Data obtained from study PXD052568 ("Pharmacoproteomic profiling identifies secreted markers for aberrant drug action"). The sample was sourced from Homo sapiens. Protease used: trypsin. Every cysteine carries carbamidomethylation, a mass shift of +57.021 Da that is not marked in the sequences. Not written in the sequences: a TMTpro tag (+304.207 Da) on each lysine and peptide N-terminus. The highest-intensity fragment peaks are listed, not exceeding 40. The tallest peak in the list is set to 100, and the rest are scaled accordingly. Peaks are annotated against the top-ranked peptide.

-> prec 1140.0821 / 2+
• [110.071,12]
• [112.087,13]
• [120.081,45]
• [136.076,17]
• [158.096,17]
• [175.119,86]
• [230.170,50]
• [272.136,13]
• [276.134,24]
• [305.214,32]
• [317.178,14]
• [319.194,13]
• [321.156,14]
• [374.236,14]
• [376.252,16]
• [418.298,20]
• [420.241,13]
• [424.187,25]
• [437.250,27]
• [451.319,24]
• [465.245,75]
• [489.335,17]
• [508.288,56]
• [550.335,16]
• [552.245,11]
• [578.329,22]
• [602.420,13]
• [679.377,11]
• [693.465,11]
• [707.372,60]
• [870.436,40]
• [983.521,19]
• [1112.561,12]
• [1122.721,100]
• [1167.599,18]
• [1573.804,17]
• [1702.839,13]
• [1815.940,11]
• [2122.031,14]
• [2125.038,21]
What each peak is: 112.087 R-17 immonium | 136.076 Y immonium | 175.119 y1 | 305.214 whole tag | 321.156 y2-17 | 437.250 a1 | 465.245 b1 | 508.288 y4 | 550.335 a2 | 578.329 b2 | 679.377 a3 | 707.372 b3 | 870.436 b4 | 983.521 b5 | 1112.561 b6 | 1167.599 y11
Peptide: CIEYIEATGLSTEGIYR (very strong)
Modifications: only the fixed ones | Formula: C94[13C]7H160N22[15N]2O33S | Theoretical neutral mass: 2278.1476 Da | Error: +0.9 ppm | Bond coverage: 8 of 16 | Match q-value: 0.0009 | From protein: Rho GTPase-activating protein 35 (ARHGAP35, Q9NRY4) | Position in protein: 1268-1284 | Taxon: Homo sapiens | Measured neutral mass: 2278.150 Da | Residues the ladder does not order: A7-E13, G14-Y16